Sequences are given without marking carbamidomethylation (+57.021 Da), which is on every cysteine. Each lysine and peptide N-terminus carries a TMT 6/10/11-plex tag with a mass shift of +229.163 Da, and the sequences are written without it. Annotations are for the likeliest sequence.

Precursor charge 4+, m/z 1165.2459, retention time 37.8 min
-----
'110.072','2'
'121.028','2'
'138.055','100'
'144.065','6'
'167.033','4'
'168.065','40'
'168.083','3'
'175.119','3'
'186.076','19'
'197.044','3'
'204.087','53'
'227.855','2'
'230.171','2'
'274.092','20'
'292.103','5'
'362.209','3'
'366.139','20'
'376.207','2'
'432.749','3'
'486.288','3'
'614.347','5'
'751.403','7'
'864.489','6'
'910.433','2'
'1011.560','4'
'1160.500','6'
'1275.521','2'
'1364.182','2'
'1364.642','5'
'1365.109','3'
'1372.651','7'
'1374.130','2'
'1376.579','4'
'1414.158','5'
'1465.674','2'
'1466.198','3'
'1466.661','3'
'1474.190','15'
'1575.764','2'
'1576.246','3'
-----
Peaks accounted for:
  138.055 HexNAc fragment oxonium
  204.087 HexNAc oxonium
  168.065 HexNAc-2H2O oxonium
  274.092 NeuAc-H2O oxonium
  366.139 HexHexNAc oxonium
  186.076 HexNAc-H2O oxonium
  1474.190 Y1^2+
  751.403 b4
  1372.651 Y0^2+
  864.489 b5
  144.065 HexNAc fragment oxonium
  1160.500 y9
  292.103 NeuAc oxonium
  614.347 b3
  1376.579 y11
  1011.560 b6
  486.288 b2
  175.119 y1
  432.749 b5^2+
  376.207 b4^2+
  1275.521 y10
  230.171 intact tag
  110.072 imm H
Leading candidate: QQQHLFGSNVTDCSGNFCLFR, carrying an N-glycan of composition HexNAc4Hex5NeuAc1 (+1913.677 Da) at an undetermined site
Probability correct: 0.90

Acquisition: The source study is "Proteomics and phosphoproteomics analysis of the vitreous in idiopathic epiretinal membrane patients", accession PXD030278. The sample was prepared from Homo sapiens. Experimental condition: material: vitreous humor. The proteins underwent trypsin digestion. Peptides were fragmented with HCD and the spectra were recorded on Orbitrap Exploris 480.